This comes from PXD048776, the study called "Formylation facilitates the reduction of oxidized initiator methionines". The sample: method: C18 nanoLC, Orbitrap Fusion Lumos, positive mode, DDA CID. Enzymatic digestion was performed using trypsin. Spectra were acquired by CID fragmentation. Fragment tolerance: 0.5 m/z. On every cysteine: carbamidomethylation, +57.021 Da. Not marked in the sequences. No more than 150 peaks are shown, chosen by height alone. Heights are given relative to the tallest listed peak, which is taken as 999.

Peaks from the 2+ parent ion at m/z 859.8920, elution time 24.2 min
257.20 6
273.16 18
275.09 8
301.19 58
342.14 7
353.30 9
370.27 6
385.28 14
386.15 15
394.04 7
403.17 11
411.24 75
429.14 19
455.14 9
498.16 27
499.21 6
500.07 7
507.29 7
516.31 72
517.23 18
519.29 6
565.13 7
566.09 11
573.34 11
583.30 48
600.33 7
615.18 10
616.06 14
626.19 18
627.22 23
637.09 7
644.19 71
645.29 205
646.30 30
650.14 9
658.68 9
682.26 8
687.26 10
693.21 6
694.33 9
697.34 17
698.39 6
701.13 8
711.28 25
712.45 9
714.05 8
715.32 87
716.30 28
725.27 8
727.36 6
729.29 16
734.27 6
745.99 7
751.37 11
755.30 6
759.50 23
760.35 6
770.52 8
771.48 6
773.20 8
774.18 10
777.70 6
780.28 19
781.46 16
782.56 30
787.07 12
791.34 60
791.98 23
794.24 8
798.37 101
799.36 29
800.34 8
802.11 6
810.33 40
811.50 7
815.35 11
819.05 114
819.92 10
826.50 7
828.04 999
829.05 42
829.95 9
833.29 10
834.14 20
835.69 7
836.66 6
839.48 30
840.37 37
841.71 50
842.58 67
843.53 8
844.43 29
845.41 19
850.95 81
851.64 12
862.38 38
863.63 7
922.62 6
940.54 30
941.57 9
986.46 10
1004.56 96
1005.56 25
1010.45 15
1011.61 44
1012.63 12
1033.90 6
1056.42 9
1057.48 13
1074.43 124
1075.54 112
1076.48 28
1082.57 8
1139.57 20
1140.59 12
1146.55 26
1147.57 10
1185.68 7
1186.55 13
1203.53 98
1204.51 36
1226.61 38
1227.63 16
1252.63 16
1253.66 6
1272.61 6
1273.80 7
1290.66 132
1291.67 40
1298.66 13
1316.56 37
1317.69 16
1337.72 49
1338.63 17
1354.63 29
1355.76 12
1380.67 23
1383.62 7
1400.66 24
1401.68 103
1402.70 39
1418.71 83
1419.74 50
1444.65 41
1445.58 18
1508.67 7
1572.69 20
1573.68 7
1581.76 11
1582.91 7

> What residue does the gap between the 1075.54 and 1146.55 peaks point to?
Taking the difference yields 71.01, in agreement with alanine (A), residue mass 71.04.

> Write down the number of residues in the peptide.
Peptide length = 15 residues.

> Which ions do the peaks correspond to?
y5 at 645.29; y8 at 1004.56; y9 at 1075.54; y10 at 1146.55; y12 at 1290.66; y13 at 1418.71; y14(2+) at 791.34; b2 at 301.19; b6 at 644.19; b7 at 715.32; b8 at 862.38; b10 at 1074.43; b12 at 1316.56; b13 at 1444.65; y7-H2O at 839.48; y7-NH3 at 840.37; y13-H2O at 1400.66; y13-NH3 at 1401.68; b3-H2O at 411.24; b4-H2O at 498.16; b6-NH3 at 627.22; b8-H2O at 844.43; b11 or y11 at 1203.53; precursor-H2O(2+) at 850.95; y5 isotope at 646.30; b7 isotope at 716.30; b8-H2O isotope at 845.41; y8 isotope at 1005.56; y9 isotope at 1076.48; y10 isotope at 1147.57; y12 isotope at 1291.67; b12 isotope at 1317.69; y13-NH3 isotope at 1402.70; y13 isotope at 1419.74; b13 isotope at 1445.58

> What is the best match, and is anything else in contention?
1. HYQSGAAM[+15.9949]PDELQQK | 0.99

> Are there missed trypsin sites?
Missed cleavages: none.

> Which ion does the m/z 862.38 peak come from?
m/z 862.38 = b8; the first 8 residues (HYQSGAAM), charge 1+.